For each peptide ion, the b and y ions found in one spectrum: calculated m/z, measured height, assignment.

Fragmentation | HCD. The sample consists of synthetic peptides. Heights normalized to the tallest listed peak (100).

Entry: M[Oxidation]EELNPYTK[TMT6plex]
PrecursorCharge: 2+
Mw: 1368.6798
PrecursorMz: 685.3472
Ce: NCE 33
mz: [277.085, 369.223, 376.276, 406.128, 477.323, 519.212, 633.255, 640.387, 737.440, 851.482, 964.567]
intensity: [30, 8, 47, 47, 18, 12, 5, 10, 100, 24, 8]
label: ["b2", "y4²⁺", "y1", "b3", "y2", "b4", "b5", "y3", "y4", "y5", "y6"]

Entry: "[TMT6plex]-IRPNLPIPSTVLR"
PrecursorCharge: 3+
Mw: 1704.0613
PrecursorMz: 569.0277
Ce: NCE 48
mz: [175.119, 250.181, 288.203, 336.706, 343.254, 355.729, 387.271, 412.271, 460.798, 488.319, 499.355, 517.340, 565.866, 575.351, 596.408, 609.382, 659.906, 672.404, 709.440, 710.451, 785.488, 823.535, 882.541, 995.625, 1033.672, 1206.720]
intensity: [94, 12, 12, 2, 26, 46, 7, 27, 82, 11, 9, 48, 5, 31, 6, 11, 2, 100, 3, 21, 11, 14, 37, 3, 10, 8]
label: ["y1", "b2²⁺", "y2", "y6²⁺", "b1", "b4²⁺", "y3", "b5²⁺", "b6²⁺", "y4", "b2", "b7²⁺", "b8²⁺", "y5", "b3", "b9²⁺", "b10²⁺", "y6", "b11²⁺", "b4", "y7", "b5", "y8", "y9", "b7", "y11"]

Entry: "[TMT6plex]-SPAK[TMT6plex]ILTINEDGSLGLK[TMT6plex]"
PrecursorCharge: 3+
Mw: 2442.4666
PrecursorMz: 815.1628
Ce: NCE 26
mz: [317.202, 376.276, 421.779, 478.321, 489.360, 534.863, 546.381, 581.319, 585.387, 641.929, 659.465, 698.950, 746.497, 763.471, 803.519, 820.985, 849.496, 893.012, 918.546, 949.554, 1034.606, 1047.588, 1064.143, 1161.631, 1274.715, 1375.763]
intensity: [19, 23, 6, 10, 11, 40, 49, 3, 27, 35, 16, 26, 4, 41, 52, 100, 15, 30, 19, 35, 20, 7, 20, 14, 4, 5]
label: ["b1", "y1", "b4²⁺", "b5²⁺", "y2", "b6²⁺", "y3", "y9²⁺", "b7²⁺", "b8²⁺", "y4", "b9²⁺", "y5", "b10²⁺", "y6", "b11²⁺", "b12²⁺", "b13²⁺", "y7", "b14²⁺", "b16²⁺", "y8", "y16²⁺", "y9", "y10", "y11"]

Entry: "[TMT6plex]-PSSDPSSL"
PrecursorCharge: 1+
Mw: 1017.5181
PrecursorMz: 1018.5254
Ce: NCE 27
mz: [414.255, 501.287, 616.314, 713.367, 800.399, 887.431]
intensity: [5, 4, 100, 1, 4, 5]
label: ["b2", "b3", "b4", "b5", "b6", "b7"]

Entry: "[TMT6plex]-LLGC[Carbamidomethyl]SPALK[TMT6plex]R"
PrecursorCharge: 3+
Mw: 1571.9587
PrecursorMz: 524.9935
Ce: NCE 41
mz: [175.119, 266.692, 323.234, 343.254, 358.753, 407.279, 450.795, 456.338, 513.360, 530.810, 532.377, 559.321, 615.863, 673.390, 699.931, 716.498, 760.422, 813.551, 928.512, 1041.596, 1060.614, 1117.635, 1230.719]
intensity: [100, 2, 3, 88, 1, 25, 8, 50, 58, 11, 5, 40, 91, 54, 28, 6, 56, 29, 19, 9, 11, 36, 18]
label: ["y1", "y2²⁺", "y3²⁺", "b1", "y4²⁺", "y5²⁺", "y6²⁺", "b2", "b3", "y7²⁺", "y2", "y8²⁺", "y9²⁺", "b4", "b9²⁺", "y4", "b5", "y5", "b7", "b8", "y7", "y8", "y9"]

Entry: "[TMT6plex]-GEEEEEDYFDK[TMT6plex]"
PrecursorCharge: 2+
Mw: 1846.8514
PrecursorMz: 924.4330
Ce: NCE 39
mz: [287.192, 376.276, 416.234, 491.303, 545.277, 638.371, 674.319, 801.434, 803.362, 916.461, 932.405, 1045.504, 1047.432, 1174.547, 1210.495, 1303.589, 1357.563, 1432.632, 1472.590]
intensity: [13, 100, 27, 17, 24, 13, 22, 25, 17, 7, 11, 5, 45, 2, 8, 1, 3, 1, 8]
label: ["b1", "y1", "b2", "y2", "b3", "y3", "b4", "y4", "b5", "y5", "b6", "y6", "b7", "y7", "b8", "y8", "b9", "y9", "b10"]

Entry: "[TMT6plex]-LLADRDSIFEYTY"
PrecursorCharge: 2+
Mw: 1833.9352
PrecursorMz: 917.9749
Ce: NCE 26
mz: [182.081, 283.129, 343.254, 446.192, 456.338, 457.269, 500.785, 527.375, 557.327, 575.235, 630.861, 642.402, 695.382, 722.303, 776.914, 798.503, 827.438, 913.530, 922.419, 1000.562, 1113.646, 1193.547, 1260.715, 1379.611, 1389.758, 1492.695, 1552.821]
intensity: [5, 22, 17, 6, 9, 17, 3, 4, 7, 2, 13, 24, 70, 3, 80, 1, 100, 13, 3, 1, 7, 9, 4, 3, 6, 4, 2]
label: ["y1", "y2", "b1", "y3", "b2", "b6²⁺", "b7²⁺", "b3", "b8²⁺", "y4", "b9²⁺", "b4", "b10²⁺", "y5", "b11²⁺", "b5", "b12²⁺", "b6", "y7", "b7", "b8", "y9", "b9", "y11", "b10", "y12", "b11"]